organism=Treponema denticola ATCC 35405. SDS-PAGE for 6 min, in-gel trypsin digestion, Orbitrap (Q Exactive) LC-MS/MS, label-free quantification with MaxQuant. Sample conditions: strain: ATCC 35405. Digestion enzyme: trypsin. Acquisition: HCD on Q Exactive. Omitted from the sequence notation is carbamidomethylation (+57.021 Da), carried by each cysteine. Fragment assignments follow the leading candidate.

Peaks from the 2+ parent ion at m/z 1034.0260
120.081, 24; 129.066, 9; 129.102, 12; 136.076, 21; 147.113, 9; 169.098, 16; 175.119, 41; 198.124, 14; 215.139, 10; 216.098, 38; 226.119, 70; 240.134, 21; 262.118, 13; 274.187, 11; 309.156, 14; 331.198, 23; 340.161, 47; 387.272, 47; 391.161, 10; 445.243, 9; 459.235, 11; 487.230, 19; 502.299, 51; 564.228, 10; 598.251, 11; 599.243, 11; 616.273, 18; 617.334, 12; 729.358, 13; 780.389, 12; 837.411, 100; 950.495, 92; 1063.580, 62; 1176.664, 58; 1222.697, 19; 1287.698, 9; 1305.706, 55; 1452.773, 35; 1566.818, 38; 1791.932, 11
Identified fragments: {"120.081": "immonium F", "136.076": "immonium Y", "175.119": "y1", "198.124": "internal-PQ-CO", "226.119": "internal-PQ", "262.118": "internal-NF", "274.187": "y2", "340.161": "internal-PQN", "387.272": "y3", "391.161": "internal-NFE", "487.230": "internal-PQNF", "502.299": "y4", "598.251": "b6-NH3", "616.273": "internal-PQNFE", "729.358": "internal-PQNFEL", "780.389": "y6", "837.411": "y7", "950.495": "y8", "1063.580": "y9", "1176.664": "y10", "1287.698": "y11-H2O", "1305.706": "y11", "1452.773": "y12", "1566.818": "y13", "1791.932": "y15"}
Putative peptide: SSTPQNFELIIGYDDIVR
Confidence: 0.99
Other candidates: none in contention
Mods: none
Molecular formula: C92H143N23O31
Monoisotopic mass: 2066.0320 Da
Error: +2.6 ppm
Matched intensity: 80%
Backbone bonds with an ion: 13 of 17
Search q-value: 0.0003
Protein match: Conserved domain protein (TDE_0098, Q73RJ0)